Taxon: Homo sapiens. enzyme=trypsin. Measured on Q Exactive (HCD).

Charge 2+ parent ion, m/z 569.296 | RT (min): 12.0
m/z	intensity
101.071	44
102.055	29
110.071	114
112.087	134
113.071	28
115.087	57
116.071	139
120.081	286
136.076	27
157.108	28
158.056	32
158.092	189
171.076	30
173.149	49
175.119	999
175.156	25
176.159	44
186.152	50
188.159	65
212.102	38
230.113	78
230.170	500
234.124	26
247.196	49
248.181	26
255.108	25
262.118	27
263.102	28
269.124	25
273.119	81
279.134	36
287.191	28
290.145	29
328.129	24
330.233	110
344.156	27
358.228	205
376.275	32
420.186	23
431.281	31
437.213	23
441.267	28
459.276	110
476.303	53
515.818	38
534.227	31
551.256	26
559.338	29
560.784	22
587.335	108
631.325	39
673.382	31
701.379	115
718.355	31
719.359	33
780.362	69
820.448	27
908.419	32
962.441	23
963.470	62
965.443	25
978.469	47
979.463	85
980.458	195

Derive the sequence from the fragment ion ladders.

The precursor has m/z 569.296 and charge 2+, which gives a neutral mass of 1136.577 Da.

y fragments, read from the C-terminus, starting with one water and one proton (19.018):
y1 175.119: +156.101 = R
y2 290.145: +115.026 = D
y3 437.213: +147.068 = F
y4 551.256: +114.043 = N
y6 780.362: +229.106 = a gap that may be Q + T (this step gives no order)
From the last y ion to the whole peptide (MH+): 357.22 = Q with the terminal +229.16

b-ion ladder, read starting at the N-terminus, from a single proton (1.007):
b1 358.228: +357.221 = Q with the terminal +229.16
b2 459.276: +101.048 = T
b3 587.335: +128.059 = Q
b4 701.379: +114.044 = N
b6 963.470: +262.091 = a gap that may be D + F, or M + M (this step gives no order)
The whole peptide (MH+ - H2O) lies 156.10 above the last b ion, matching R

(+229.16)-QTQNFDR matches; calculated mass 1136.578 Da.

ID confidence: secure, 99%
Peak annotations:
y1: 175.119
y2: 290.145
y3: 437.213
y4: 551.256
y6: 780.362
b1: 358.228
b2: 459.276
b3: 587.335
b4: 701.379
b6: 963.470
y1-H2O: 157.108
y1-NH3: 158.092
y2-NH3: 273.119
y3-NH3: 420.186
y4-NH3: 534.227
b2-H2O: 441.267
a1: 330.233
a2: 431.281
a3: 559.338
a4: 673.382
parent-NH3^2+: 560.784
int. TQ-H2O: 212.102
int. TQ: 230.113
int. NF-CO: 234.124
int. NF: 262.118
int. FD: 263.102
int. TQN: 344.156
Imm-Q: 101.071
Imm-R-NH3: 112.087
Imm-F: 120.081
intact tag: 230.170